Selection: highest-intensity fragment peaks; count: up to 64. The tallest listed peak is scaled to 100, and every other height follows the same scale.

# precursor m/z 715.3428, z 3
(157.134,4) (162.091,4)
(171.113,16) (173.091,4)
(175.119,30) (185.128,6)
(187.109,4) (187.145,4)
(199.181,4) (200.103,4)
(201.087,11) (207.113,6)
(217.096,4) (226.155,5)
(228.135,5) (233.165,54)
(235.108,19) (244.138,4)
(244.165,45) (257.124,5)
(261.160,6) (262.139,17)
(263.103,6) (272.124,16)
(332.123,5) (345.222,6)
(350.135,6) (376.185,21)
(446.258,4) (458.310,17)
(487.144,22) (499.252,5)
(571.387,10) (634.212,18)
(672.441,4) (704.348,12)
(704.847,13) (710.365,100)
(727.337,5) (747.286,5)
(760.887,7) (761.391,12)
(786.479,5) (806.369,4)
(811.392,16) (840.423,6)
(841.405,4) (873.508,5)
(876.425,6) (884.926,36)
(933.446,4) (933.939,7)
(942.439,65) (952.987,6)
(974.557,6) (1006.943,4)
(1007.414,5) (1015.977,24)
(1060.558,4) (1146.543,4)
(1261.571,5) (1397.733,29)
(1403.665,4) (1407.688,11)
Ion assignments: 942.44 (y16^2+); 233.17 (a2); 884.93 (y15^2+); 175.12 (y1); 1397.73 (y12); 1015.98 (y17^2+); 487.14 (internal DFSD[+21.9819]); 376.19 (b3); 235.11 (internal FS); 458.31 (y4); 811.39 (y14^2+); 171.11 (internal AV); 571.39 (y5); 933.94 (y16-NH3^2+); 350.14 (internal DFS); 263.10 (internal FD); 876.43 (y15-NH3^2+); 345.22 (y3); 207.11 (internal FS-CO); 974.56 (y9); 185.13 (internal LA); 261.16 (b2); 1007.41 (b8); 786.48 (y7); 747.29 (b6); 873.51 (y8); 332.12 (internal DFS-H2O); 157.13 (internal LA-CO); 672.44 (y6); 933.45 (y16-H2O^2+); 217.10 (internal FS-H2O)
Best hit: IFDFSDPYYTSNTLLAVR with a sodium ion in place of a proton (+21.982 Da); the site is not settled
Confidence in the match: 0.90
Precursor neutral mass: 2143.007 Da

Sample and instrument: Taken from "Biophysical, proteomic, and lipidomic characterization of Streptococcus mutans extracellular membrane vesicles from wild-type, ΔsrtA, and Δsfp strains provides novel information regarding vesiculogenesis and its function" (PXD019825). The sample was sourced from Streptococcus mutans serotype C. Sample conditions: material: cytoplasmic membrane; medium: Terleckyj defined medium; genotype: srtA deletion. Protease for the digest: trypsin. Which instrument? Q Exactive HF.